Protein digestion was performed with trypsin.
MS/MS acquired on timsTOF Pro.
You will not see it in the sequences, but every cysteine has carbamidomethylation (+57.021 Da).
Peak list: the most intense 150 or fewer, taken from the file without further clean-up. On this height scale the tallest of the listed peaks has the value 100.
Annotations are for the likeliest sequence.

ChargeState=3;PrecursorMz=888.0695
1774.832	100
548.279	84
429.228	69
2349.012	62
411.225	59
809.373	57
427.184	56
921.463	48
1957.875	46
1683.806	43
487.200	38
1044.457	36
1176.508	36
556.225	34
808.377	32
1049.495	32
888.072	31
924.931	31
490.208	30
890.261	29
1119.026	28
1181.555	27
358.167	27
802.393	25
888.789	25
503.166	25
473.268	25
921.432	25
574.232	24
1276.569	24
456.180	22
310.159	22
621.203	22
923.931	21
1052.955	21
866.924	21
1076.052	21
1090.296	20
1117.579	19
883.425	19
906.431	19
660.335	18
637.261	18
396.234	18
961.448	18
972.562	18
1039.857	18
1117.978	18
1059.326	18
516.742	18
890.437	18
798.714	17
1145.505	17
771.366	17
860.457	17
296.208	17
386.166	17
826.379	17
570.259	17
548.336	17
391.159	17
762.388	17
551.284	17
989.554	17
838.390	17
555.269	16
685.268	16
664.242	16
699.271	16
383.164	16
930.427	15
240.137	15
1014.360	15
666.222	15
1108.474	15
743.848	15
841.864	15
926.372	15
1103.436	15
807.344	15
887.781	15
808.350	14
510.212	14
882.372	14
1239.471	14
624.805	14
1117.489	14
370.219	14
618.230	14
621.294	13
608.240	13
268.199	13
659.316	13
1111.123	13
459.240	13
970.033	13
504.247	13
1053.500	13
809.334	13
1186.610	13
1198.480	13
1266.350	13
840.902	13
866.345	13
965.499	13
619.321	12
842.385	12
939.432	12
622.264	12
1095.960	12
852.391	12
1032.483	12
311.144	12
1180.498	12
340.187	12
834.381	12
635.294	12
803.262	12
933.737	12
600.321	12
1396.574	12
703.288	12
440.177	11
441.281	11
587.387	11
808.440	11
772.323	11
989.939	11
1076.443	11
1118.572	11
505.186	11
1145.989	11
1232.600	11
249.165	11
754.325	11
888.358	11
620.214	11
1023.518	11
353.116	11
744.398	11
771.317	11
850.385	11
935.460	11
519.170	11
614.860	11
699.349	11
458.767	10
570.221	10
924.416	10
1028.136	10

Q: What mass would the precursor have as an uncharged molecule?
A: From (m/z − 1.00728) × 3 we get 2661.187 Da.

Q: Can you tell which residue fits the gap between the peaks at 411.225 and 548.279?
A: The gap comes to 137.054. The residue that fits is histidine (H), residue mass 137.059.

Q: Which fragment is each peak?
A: {"548.279": "y4", "429.228": "b4", "2349.012": "y18", "411.225": "y3", "921.463": "y7", "1957.875": "y15-H2O", "1683.806": "y13", "1044.457": "y16-NH3(2+)", "808.377": "y6", "1049.495": "y8", "888.072": "precursor(3+)", "503.166": "DEEE internal", "923.931": "y14(2+)", "1052.955": "y16(2+)", "516.742": "y8-NH3(2+)", "1108.474": "b9-H2O", "1117.489": "y17(2+)", "659.316": "y5-H2O", "504.247": "FENL internal", "842.385": "y13(2+)", "1032.483": "y8-NH3", "850.385": "y20(3+)"}

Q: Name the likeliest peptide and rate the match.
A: LSIDEEEYFENLMQLMEHYTK
Conf.: firm, 99%